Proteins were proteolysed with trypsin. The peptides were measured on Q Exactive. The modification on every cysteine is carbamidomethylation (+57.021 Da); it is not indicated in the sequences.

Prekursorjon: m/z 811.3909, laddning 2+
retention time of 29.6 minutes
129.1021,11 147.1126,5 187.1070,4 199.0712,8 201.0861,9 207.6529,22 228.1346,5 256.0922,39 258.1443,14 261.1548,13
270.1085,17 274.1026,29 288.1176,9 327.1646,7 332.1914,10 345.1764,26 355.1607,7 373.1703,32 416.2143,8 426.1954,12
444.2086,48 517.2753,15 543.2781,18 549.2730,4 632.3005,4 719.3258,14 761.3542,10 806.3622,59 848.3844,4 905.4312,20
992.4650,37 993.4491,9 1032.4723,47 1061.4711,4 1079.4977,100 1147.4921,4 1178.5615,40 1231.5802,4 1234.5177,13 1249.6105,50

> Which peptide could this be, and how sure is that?
1. DTGVAVSSVSSDNAAGGK: almost certain

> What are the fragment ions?
129.1021 [y1-H2O], 147.1126 [y1], 187.1070 [y2-NH3], 199.0712 [b2-H2O], 228.1346 [int. GVA], 256.0922 [b3-H2O], 258.1443 [int. TGV], 261.1548 [y3], 274.1026 [b3], 332.1914 [y4], 345.1764 [a4], 355.1607 [b4-H2O], 373.1703 [b4], 416.2143 [a5], 426.1954 [b5-H2O], 444.2086 [b5], 517.2753 [y6], 543.2781 [b6], 632.3005 [y7], 719.3258 [y8], 806.3622 [y9], 905.4312 [y10], 992.4650 [y11], 1061.4711 [y12-H2O], 1079.4977 [y12], 1178.5615 [y13], 1231.5802 [y14-H2O], 1249.6105 [y14]

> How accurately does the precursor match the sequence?
Against the calculated m/z of 811.3868, the error is +5.0 ppm.

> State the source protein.
Sugar ABC transporter periplasmic protein (RAM_08080, A0A9R0U6Z0), residues 136 to 153.